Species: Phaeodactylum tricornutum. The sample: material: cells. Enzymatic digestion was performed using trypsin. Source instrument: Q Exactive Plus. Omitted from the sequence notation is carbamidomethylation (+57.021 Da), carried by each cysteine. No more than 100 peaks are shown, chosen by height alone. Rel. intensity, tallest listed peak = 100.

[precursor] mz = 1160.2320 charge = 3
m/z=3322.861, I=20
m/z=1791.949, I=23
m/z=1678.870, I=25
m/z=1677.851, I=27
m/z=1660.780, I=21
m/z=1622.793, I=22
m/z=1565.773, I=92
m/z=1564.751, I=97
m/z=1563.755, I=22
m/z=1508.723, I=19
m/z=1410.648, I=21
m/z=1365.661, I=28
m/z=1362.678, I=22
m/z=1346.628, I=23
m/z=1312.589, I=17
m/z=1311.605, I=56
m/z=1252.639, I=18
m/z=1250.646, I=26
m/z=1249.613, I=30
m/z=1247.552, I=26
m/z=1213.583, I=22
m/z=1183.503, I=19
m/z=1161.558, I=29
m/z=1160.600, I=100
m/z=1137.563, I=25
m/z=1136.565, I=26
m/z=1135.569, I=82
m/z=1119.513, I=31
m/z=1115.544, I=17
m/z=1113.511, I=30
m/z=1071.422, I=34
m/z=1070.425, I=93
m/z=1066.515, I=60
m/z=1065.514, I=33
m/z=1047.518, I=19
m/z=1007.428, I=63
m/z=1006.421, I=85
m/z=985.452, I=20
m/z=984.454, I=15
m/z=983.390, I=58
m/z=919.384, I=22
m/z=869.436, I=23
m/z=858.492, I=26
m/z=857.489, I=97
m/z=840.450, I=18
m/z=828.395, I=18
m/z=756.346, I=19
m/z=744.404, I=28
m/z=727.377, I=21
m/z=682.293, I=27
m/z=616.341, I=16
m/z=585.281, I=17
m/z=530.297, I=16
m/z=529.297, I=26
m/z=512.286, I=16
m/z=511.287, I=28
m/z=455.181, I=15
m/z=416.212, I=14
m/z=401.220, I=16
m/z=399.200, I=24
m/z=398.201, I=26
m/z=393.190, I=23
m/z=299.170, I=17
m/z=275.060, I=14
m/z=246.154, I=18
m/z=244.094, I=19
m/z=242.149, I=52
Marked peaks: 246.154 = y2 +AR, 393.190 = y3 +M(ox), 682.293 = y6 +SMA, 983.390 = y9 +GED, 1070.425 = y10 +S, 1183.503 = y11 +I, 1410.648 = y13 +VQ, 1311.605 = y25 2+, 242.149 = b2 +IQ, 299.170 = b3 +G, 744.404 = b8, 857.489 = b9 +I, 455.181 = y8-NH3 2+, 1006.421 = y10-CH4SO, 1119.513 = y11-CH4SO, 1346.628 = y13-CH4SO, 727.377 = b8-NH3, 840.450 = b9-NH3, 858.492 = b9 isotope, 1007.428 = y10-CH4SO isotope, 1071.422 = y10 isotope
Leading candidate: IQGIGAGFIPGNADTSLLDEVVQISGEDSMAM(ox)AR [0.85]; alternatively IQGIGAGFIPGNADTSLLDEVVQISGEDSM(ox)AMAR [0.05]
Localization is not certain.
Mods: oxidation on M32
Molecular formula: C147H240N40O53S2
Calculated monoisotopic mass: 3477.6756 Da
Share of listed intensity explained: 38%
Bond coverage: 11 of 33
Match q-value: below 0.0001
Protein match: Cysteine synthase (CysK, B7S487)
Protein's organism: Phaeodactylum tricornutum
Order taken from the database: I1-Q2, I4-F8, P10-V21, V22-Q23, G26-D28, S29-A31, A33-R34
Apparently also in the isolation window: SVTAGIILGAADLAGQTLEDFQK (2+, m/z 1159.62): 416.212 = b5, 529.297 = b6, 1065.514 = y9, 1563.755 = y15